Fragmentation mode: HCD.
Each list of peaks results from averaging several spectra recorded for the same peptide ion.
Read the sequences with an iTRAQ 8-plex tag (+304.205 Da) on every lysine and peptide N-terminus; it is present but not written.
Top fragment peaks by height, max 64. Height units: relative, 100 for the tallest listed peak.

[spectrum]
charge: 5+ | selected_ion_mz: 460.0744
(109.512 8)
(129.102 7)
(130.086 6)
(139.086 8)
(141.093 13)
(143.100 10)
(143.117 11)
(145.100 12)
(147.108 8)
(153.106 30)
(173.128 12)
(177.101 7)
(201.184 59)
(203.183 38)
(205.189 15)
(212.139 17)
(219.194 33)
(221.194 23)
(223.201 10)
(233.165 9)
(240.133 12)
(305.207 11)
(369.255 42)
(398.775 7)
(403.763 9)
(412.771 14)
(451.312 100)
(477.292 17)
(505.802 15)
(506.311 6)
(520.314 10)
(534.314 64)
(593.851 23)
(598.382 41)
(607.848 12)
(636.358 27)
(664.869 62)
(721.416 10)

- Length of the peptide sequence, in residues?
  Number of residues: 14.

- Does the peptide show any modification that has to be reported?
  None.

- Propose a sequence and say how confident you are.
    KSEGGFGGLGSLFK - very strong

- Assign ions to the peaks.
  305.207: cleaved tag, 369.255: b1²⁺, 403.763: b2-H2O²⁺, 412.771: b2²⁺, 451.312: y1, 477.292: b3²⁺, 505.802: b4²⁺, 506.311: b4²⁺ iso1, 534.314: b5²⁺, 598.382: y2, 607.848: b6²⁺, 636.358: b7²⁺, 664.869: b8²⁺, 721.416: b9²⁺

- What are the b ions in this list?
  b1, b2, b3, b4, b5, b6, b7, b8 and b9.